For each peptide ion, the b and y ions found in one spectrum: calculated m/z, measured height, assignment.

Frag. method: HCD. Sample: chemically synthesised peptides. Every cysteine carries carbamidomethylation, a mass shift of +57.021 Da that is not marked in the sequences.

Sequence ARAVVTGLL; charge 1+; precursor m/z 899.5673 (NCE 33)
228.146	99	b2
245.186	18	y2
299.183	45	b3
302.207	15	y3
398.251	62	b4
403.255	22	y4
497.319	67	b5
502.324	22	y5
598.367	34	b6
655.389	59	b7
672.429	6	y7
768.473	100	b8
828.530	13	y8

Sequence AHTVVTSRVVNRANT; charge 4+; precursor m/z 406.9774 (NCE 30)
120.066	17	y1
209.103	40	b2
234.108	2	y2
310.151	27	b3
373.207	6	y10(3+)
409.219	32	b4
440.921	3	b12(3+)
472.935	6	y13(3+)
508.288	6	b5
508.783	39	y9(2+)
559.307	100	y10(2+)
575.290	4	y5
608.841	6	y11(2+)
609.336	3	b6

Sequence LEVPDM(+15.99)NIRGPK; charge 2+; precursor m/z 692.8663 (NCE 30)
147.113	2	y1
243.134	79	b2
244.166	2	y2
301.187	3	y3
342.202	10	b3
416.229	7	y7(2+)
457.288	3	y4
473.742	3	y8(2+)
522.269	100	y9(2+)
554.282	1	b5
570.372	1	y5
571.803	43	y10(2+)
636.324	4	y11(2+)
684.415	1	y6
831.451	7	y7
946.477	6	y8
1043.530	56	y9
1084.546	1	b9
1141.567	1	b10
1142.599	6	y10

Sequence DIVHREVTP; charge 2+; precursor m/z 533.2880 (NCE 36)
116.071	100	y1
217.118	32	y2
229.118	44	b2
311.177	13	b5(2+)
328.187	3	b3
369.698	9	y6(2+)
375.698	51	b6(2+)
419.233	4	y7(2+)
425.233	22	b7(2+)
465.246	4	b4
475.756	10	b8(2+)
601.330	18	y5
621.347	15	b5
738.389	46	y6
750.389	21	b6
837.458	40	y7
849.458	18	b7
950.505	10	b8

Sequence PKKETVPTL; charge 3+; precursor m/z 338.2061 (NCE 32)
132.102	100	y1
226.155	26	b2
233.150	8	y2
242.150	2	b4(2+)
292.674	4	b5(2+)
342.208	46	b6(2+)
354.250	7	b3
390.734	9	b7(2+)
483.293	9	b4
584.340	19	b5
683.409	32	b6